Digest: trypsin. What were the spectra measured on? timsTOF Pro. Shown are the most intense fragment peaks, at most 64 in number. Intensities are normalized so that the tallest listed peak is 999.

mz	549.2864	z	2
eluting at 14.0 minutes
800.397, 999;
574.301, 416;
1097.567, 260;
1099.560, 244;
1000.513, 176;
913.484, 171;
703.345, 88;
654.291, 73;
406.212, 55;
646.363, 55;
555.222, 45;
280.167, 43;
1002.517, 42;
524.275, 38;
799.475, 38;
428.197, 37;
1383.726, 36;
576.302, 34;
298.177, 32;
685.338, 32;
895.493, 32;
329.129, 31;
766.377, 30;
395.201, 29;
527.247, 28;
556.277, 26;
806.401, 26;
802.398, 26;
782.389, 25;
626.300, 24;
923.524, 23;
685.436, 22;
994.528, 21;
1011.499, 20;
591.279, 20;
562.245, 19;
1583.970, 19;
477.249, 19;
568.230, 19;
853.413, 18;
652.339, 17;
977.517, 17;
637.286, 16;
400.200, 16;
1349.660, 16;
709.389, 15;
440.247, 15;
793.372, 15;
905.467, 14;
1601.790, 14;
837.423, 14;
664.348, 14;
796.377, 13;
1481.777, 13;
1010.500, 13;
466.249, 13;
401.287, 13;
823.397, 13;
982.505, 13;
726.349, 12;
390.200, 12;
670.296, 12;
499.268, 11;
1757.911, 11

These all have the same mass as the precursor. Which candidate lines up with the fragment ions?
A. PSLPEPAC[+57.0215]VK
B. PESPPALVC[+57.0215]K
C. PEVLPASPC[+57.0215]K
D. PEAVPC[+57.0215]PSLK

Final answer: A, PSLPEPAC[+57.0215]VK. Matching b and y ions: 9 for A, 2 for B, 1 for C and 2 for D.

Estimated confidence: 0.99
Annotation:
mz,ion
406.21,y3 +C[+57.0215]VK
477.25,y4 +A
574.30,y5 +P
703.35,y6 +E
800.40,y7 +P
913.48,y8 +L
1000.51,y9 +S
298.18,b3 +PSL
524.28,b5 +PE
685.34,y6-H2O
782.39,y7-H2O
982.51,y9-H2O
280.17,b3-H2O
1097.57,parent
329.13,internal PAC[+57.0215]
428.20,internal PAC[+57.0215]V
555.22,internal PEPAC[+57.0215]
654.29,internal PEPAC[+57.0215]V